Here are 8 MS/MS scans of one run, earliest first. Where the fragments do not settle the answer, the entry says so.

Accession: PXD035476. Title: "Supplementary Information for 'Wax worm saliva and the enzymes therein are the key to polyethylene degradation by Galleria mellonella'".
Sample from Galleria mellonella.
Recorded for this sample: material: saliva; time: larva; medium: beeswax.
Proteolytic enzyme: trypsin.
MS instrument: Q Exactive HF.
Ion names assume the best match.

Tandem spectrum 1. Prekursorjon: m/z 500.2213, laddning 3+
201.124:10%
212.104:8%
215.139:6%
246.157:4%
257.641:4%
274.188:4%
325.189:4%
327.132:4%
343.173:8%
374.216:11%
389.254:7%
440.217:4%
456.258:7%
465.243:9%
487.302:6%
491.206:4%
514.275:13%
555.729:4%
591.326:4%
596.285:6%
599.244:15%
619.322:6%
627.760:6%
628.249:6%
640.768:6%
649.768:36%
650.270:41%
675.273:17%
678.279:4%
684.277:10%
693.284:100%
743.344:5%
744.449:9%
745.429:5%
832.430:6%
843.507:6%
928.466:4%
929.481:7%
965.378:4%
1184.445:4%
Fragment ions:
| m/z | ion |
|---|---|
| 596.29 | y5+ |
| 743.34 | y6+ +F |
| 491.21 | y8++ +SE(na) |
| 555.73 | y9++ +E |
| 599.24 | y10++ +S |
| 649.77 | y11++ +T |
| 693.28 | y12++ +S |
| 201.12 | b2+ +IS |
| 640.77 | y11-H2O++ |
| 684.28 | y12-H2O++ |
| 650.27 | y11++ M+1 |
Possible peptides:
- ISTSESEFGNSYR plus a sodium ion in place of a proton (+21.982 Da), site not determined: 90%

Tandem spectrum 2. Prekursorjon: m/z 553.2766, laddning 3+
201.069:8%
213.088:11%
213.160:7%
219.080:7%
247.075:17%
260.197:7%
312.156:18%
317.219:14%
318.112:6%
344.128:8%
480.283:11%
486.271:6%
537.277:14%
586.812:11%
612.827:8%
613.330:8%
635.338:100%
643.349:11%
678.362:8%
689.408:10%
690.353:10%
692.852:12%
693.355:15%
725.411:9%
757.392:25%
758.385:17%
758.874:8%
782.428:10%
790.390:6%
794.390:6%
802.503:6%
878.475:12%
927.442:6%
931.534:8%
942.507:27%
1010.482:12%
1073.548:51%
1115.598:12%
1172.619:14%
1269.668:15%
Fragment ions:
| m/z | ion |
|---|---|
| 260.20 | y2+ +IK |
| 317.22 | y3+ +G |
| 480.28 | y4+ +Y |
| 643.35 | y5+ +Y |
| 757.39 | y6+ +N |
| 942.51 | y7+ +K(cam) |
| 1073.55 | y8+ +M |
| 537.28 | y8++ |
| 1172.62 | y9+ +V |
| 586.81 | y9++ |
| 1269.67 | y10+ +P |
| 635.34 | y10++ |
| 692.85 | y11++ +D |
| 213.09 | internal DP |
| 219.08 | internal MD-CO |
| 247.08 | internal MD |
| 312.16 | internal DPV |
| 318.11 | internal AMD |
| 344.13 | internal MDP |
| 790.39 | internal PVMK(cam)NY |
| 693.36 | y11++ M+1 |
Possible peptides:
- AAMDPVMK(cam)NYYGIK: 90%
Error: +4.6 ppm | Bonds covered: 10 of 13

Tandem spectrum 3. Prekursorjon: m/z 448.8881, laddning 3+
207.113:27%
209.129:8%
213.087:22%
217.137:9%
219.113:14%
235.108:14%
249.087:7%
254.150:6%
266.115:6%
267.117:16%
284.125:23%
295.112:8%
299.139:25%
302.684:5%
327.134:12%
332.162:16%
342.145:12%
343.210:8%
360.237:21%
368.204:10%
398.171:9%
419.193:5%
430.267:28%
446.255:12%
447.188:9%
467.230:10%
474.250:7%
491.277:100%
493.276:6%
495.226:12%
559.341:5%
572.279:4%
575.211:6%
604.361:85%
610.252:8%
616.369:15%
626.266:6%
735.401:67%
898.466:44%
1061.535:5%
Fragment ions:
| m/z | ion |
|---|---|
| 360.24 | y2+ +K(cam)R |
| 491.28 | y3+ +M |
| 604.36 | y4+ +I |
| 302.68 | y4++ |
| 735.40 | y5+ +M |
| 368.20 | y5++ |
| 898.47 | y6+ +Y |
| 1061.54 | y7+ +Y |
| 213.09 | b2+ +DP |
| 284.13 | b3+ +A |
| 447.19 | b4+ +Y |
| 610.25 | b5+ +Y |
| 343.21 | y2-NH3+ |
| 474.25 | y3-NH3+ |
| 266.12 | b3-H2O+ |
| 419.19 | a4+ |
| 207.11 | internal AY-CO |
| 235.11 | internal AY |
| 267.12 | internal YM-CO |
| 295.11 | internal YM |
| 299.14 | internal YY-CO |
| 327.13 | internal YY |
| 332.16 | internal PAY |
| 398.17 | internal AYY |
| 495.23 | internal PAYY |
| 626.27 | internal PAYYM |
Possible peptides:
- DPAYYMIMK(cam)R: 75%
- something unlisted: 25%

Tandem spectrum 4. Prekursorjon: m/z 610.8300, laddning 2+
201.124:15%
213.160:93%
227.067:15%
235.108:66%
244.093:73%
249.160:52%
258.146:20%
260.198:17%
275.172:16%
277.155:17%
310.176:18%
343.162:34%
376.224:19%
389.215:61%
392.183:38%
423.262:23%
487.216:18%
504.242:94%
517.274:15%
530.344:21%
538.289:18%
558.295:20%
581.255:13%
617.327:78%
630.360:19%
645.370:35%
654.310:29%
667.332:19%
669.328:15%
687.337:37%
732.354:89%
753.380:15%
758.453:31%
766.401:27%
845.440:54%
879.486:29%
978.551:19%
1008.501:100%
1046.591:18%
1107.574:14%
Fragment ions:
| m/z | ion |
|---|---|
| 275.17 | y2+ +QK |
| 389.22 | y3+ +N |
| 504.24 | y4+ +N(deam) |
| 617.33 | y5+ +L |
| 732.35 | y6+ +D |
| 845.44 | y7+ +L |
| 1008.50 | y8+ +Y |
| 1107.57 | y9+ +V |
| 213.16 | b2+ +IV |
| 376.22 | b3+ +Y |
| 258.15 | y2-NH3+ |
| 487.22 | y4-NH3+ |
| 249.16 | internal YL-CO |
| 277.16 | internal YL |
| 343.16 | internal LN(deam)N |
| 392.18 | internal YLD |
Possible peptides:
- IVYLDLN(deam)NQK: 85%
- IVYLDLNN(deam)QK: 15%
Error: +0.5 ppm | Bonds covered: 8 of 9 | From protein: Ommochrome-binding protein-like (LOC113515377, A0A6J1WT18)

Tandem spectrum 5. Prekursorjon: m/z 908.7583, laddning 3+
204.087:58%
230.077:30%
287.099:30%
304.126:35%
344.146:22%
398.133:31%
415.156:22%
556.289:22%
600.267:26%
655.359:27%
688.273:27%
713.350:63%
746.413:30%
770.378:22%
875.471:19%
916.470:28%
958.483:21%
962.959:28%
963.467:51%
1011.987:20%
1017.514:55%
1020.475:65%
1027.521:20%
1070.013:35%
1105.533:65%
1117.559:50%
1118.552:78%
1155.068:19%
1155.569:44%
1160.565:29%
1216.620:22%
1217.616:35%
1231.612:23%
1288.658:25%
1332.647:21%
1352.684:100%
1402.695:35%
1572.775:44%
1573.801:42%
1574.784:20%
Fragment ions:
| m/z | ion |
|---|---|
| 556.29 | y4+ |
| 655.36 | y5+ +V |
| 770.38 | y6+ +D |
| 1027.52 | y8+ +EK |
| 1352.68 | y11+ +PVE |
| 1572.78 | y13+ +GY |
| 962.96 | y17++ |
| 1020.48 | y18++ +N(deam) |
| 1070.01 | y19++ +V |
| 1105.53 | y20++ +A |
| 1155.07 | y21++ +V |
| 230.08 | b2+ +DN |
| 287.10 | b3+ +G |
| 415.16 | b4+ +Q |
| 398.13 | b4-NH3+ |
| 963.47 | y17++ M+1 |
| 1155.57 | y21++ M+1 |
Possible peptides:
- DNGQVAVN(deam)GASHGYPVEEKDVYAFR with an M+1 precursor: 35%
- DNGQ(deam)VAVN(deam)GASHGYPVEEKDVYAFR: 10%
- something unlisted: 55%

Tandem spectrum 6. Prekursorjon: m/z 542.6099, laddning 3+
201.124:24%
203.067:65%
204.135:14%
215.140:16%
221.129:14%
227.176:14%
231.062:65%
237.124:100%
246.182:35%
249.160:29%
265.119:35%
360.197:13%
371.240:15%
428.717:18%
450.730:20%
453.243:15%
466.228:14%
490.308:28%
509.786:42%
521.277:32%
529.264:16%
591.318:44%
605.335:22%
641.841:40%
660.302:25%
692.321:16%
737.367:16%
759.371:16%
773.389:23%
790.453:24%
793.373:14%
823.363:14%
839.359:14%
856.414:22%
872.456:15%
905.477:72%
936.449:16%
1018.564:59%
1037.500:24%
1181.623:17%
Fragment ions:
| m/z | ion |
|---|---|
| 246.18 | y2+ +VK |
| 490.31 | y4+ +ML |
| 605.34 | y5+ +D |
| 790.45 | y6+ +K(cam) |
| 905.48 | y7+ +D |
| 453.24 | y7++ |
| 1018.56 | y8+ +L |
| 509.79 | y8++ |
| 1181.62 | y9+ +Y |
| 591.32 | y9++ |
| 641.84 | y10++ +T |
| 231.06 | b2+ +DD |
| 203.07 | a2+ |
| 215.14 | internal LT |
| 237.12 | internal TY-CO |
| 265.12 | internal TY |
| 529.26 | internal LDK(cam)D |
Possible peptides:
- DDLTYLDK(cam)DMLVK: 70%
- something unlisted: 30%

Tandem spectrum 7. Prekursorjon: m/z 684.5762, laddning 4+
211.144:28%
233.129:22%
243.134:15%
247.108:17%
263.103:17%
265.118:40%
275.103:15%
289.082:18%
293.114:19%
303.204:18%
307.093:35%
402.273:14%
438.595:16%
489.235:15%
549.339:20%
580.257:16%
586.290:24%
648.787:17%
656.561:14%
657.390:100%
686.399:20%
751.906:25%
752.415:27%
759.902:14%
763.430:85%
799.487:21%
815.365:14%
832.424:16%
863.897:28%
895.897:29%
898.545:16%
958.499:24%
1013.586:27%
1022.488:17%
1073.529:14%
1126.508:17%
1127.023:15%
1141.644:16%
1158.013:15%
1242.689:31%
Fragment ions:
| m/z | ion |
|---|---|
| 580.26 | y10++ |
| 648.79 | y11++ +H |
| 895.90 | y15++ |
| 1158.01 | y19++ |
| 211.14 | b2+ +IP |
Possible peptides:
- IPPIYDVFPSYFHNGEIYDDSPK + a sodium ion in place of a proton (+21.982 Da) (site open): 35%
- something unlisted: 65%

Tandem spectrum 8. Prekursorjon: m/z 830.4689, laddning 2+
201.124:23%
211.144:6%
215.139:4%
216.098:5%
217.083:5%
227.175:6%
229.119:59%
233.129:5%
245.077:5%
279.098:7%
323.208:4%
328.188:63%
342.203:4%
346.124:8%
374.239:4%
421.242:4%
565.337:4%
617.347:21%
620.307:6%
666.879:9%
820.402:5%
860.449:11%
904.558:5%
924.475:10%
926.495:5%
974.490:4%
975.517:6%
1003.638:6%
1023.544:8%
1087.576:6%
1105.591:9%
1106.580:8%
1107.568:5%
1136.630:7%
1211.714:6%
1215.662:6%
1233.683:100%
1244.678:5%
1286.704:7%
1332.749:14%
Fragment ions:
| m/z | ion |
|---|---|
| 374.24 | y3+ +NLK |
| 924.48 | y8+ |
| 1023.54 | y9+ +V |
| 1136.63 | y10+ +L |
| 1233.68 | y11+ +P |
| 617.35 | y11++ |
| 1332.75 | y12+ +V |
| 666.88 | y12++ |
| 229.12 | b2+ +DL |
| 328.19 | b3+ +V |
| 1286.70 | b12+ |
| 1215.66 | y11-H2O+ |
| 201.12 | a2+ |
| 211.14 | internal PL |
| 216.10 | internal SQ |
Possible peptides:
- DLVVPLVSQVVDNLK, carrying a sodium ion in place of a proton (+21.982 Da) at an undetermined site: 90%
From protein: Apolipophorin isoform X1 (LOC113521068, A0A6J1X726)